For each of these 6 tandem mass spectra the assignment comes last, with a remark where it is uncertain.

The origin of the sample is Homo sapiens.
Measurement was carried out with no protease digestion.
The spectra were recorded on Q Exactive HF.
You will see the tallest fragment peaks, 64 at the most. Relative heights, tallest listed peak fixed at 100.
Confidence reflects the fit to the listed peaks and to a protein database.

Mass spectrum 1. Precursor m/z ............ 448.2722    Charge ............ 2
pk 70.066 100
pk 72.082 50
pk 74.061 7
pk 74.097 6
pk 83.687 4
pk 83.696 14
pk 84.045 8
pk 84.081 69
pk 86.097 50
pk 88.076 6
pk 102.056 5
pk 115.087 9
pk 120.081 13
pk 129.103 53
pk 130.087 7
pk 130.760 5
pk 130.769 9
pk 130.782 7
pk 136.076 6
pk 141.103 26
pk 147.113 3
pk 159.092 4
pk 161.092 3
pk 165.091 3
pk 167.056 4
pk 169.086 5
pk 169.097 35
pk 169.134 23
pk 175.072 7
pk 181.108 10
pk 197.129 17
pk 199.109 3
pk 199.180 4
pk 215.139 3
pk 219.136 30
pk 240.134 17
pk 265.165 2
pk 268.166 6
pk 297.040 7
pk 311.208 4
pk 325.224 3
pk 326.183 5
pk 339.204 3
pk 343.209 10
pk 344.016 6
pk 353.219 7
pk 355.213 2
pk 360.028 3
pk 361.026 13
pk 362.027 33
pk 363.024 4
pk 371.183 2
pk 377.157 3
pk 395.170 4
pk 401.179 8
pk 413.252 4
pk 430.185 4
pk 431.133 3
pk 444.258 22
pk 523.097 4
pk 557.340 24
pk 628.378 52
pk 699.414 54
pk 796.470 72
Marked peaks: y3 +PRA at 343.21; y4 +T at 444.26; y5 +L at 557.34; y6 +A at 628.38; y7 +A at 699.41; y8 +P at 796.47; b2 +VP at 197.13; b3 +A at 268.17; b4 +A at 339.20; y3-NH3 at 326.18; a2 at 169.13; a4 at 311.21; PA-CO internal at 141.10; PA internal at 169.10; TP internal at 199.11; LT internal at 215.14; PAA internal at 240.13; PAAL internal at 353.22; imm P at 70.07; imm V at 72.08; imm T at 74.06; imm L/I at 86.10
Candidate: VPAALTPRA - firm

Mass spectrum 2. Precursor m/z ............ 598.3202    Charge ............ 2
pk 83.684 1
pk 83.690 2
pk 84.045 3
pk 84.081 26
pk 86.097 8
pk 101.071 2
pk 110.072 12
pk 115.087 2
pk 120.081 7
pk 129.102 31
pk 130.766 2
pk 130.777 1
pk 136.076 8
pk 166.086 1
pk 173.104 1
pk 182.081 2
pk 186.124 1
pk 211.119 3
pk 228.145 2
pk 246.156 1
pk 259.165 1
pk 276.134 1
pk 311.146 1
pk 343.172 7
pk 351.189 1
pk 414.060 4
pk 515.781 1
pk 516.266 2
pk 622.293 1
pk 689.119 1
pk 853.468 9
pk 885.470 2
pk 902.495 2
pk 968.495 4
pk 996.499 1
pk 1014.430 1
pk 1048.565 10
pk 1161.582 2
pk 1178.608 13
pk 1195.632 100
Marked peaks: y1 +F at 166.09; y6 at 853.47; y7 +D at 968.50; b2 +AR at 228.15; b3 +D at 343.17; b7 at 902.50; b8++ +Q at 515.78; y2-H2O at 276.13; b2-NH3 at 211.12; b7-NH3 at 885.47; prec at 1195.63; imm Q-NH3 at 84.05; imm K-NH3 at 84.08; imm Q at 101.07; imm F at 120.08
Candidate: ARDKRFQQF - good

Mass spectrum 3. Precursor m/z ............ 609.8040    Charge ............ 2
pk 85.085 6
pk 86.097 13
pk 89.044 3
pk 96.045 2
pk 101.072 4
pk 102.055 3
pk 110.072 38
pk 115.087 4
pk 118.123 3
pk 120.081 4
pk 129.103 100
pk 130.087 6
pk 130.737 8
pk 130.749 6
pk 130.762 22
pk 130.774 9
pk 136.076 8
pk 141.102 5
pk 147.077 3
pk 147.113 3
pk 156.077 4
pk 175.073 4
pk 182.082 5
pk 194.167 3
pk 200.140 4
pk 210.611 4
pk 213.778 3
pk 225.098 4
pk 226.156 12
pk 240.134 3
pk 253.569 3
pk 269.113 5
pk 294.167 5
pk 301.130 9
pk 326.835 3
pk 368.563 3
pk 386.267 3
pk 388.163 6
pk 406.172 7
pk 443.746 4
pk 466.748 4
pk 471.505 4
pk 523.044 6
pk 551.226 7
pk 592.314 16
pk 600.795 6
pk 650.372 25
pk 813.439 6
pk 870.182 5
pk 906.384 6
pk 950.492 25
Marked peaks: y1 +Y at 182.08; y2 +S at 269.11; y3 +H at 406.17; b2 +HR at 294.17; b5 +IKD at 650.37; b6 +Y at 813.44; b7 +H at 950.49; y3-H2O at 388.16; y4-H2O at 551.23; b7-H2O++ at 466.75; prec-H2O++ at 600.80; imm L/I at 86.10; imm H at 110.07; imm Y at 136.08
Candidate: HRIKDYHSY - firm

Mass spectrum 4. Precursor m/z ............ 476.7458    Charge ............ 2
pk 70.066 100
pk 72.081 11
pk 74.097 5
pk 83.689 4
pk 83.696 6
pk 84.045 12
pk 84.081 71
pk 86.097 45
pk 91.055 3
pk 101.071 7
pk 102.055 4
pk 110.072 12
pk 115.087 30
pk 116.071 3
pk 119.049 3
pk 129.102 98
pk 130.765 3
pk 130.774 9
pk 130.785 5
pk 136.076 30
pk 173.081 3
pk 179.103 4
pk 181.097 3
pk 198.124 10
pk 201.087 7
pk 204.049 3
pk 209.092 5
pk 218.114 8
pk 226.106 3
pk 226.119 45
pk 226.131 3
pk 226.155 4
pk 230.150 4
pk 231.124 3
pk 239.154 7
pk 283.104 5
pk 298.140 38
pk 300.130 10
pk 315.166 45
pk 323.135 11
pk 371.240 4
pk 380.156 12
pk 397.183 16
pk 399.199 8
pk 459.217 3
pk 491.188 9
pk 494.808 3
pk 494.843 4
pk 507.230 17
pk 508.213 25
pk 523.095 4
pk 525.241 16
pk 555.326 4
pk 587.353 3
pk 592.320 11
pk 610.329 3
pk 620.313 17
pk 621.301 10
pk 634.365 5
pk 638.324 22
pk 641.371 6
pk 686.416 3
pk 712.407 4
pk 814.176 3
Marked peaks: y2 +QA at 218.11; y3 +P at 315.17; b2 +QP at 226.12; b4 +NG at 397.18; b5 +Q at 525.24; b6 +I at 638.32; y2-NH3 at 201.09; y3-NH3 at 298.14; b2-NH3 at 209.09; b3-NH3 at 323.14; b4-NH3 at 380.16; b5-H2O at 507.23; b5-NH3 at 508.21; b6-H2O at 620.31; b6-NH3 at 621.30; a1 at 101.07; a2 at 198.12; a6 at 610.33; NGQ internal at 300.13; imm P at 70.07; imm Q-NH3 at 84.05; imm L/I at 86.10
Candidate: QPNGQIPQA - firm

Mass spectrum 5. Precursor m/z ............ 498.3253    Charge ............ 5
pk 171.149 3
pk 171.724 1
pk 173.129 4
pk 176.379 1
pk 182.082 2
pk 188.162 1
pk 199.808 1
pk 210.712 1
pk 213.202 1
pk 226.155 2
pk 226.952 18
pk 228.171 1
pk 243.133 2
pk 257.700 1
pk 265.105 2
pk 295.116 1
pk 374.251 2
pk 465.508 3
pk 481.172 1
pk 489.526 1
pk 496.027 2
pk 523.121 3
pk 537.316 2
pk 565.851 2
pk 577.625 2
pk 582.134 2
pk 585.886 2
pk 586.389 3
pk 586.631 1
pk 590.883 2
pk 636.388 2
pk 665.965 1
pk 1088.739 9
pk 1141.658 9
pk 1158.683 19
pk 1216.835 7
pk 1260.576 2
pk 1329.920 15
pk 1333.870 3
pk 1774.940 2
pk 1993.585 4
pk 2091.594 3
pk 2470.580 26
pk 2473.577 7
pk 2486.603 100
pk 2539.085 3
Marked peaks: y8 at 1088.74; y9 +K at 1216.84; y10 +L at 1329.92; b9 at 1158.68; b10++ +L at 636.39; b9-NH3 at 1141.66
Candidate: KKKRRNFAELKIKRLRKKF - tentative

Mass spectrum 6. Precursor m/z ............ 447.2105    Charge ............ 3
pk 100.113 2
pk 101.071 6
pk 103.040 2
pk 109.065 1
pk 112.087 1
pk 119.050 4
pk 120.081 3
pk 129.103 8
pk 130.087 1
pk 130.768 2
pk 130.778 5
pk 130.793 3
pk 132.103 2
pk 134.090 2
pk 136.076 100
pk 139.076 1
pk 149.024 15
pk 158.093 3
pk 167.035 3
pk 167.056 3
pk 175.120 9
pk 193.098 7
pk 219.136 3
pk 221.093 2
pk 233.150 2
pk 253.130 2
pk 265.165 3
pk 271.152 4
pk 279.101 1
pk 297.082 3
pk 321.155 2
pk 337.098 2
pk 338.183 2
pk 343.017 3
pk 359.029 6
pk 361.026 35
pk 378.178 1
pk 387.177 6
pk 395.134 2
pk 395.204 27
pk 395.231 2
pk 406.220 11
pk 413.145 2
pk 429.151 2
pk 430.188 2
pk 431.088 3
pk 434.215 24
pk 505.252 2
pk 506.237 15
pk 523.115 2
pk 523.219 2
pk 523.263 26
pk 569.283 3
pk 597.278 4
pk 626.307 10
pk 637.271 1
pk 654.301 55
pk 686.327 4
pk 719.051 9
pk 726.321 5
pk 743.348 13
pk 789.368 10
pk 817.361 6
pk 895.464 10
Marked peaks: y1 +R at 175.12; y2 +Y at 338.18; y3 +G at 395.20; y4 +Q at 523.26; y5 +Y at 686.33; y6 +G at 743.35; b2 +RN at 271.15; b3 +Y at 434.22; b4 +Y at 597.28; b5 +G at 654.30; b6 +Y at 817.36; y1-NH3 at 158.09; y2-NH3 at 321.16; y3-NH3 at 378.18; y4-H2O at 505.25; y4-NH3 at 506.24; y6-NH3 at 726.32; b5-NH3 at 637.27; a3 at 406.22; a4 at 569.28; a5 at 626.31; a6 at 789.37; YG-CO internal at 193.10; YG internal at 221.09; imm Q at 101.07; imm R-NH3 at 112.09; imm Y at 136.08
Candidate: RNYYGYQGYR - firm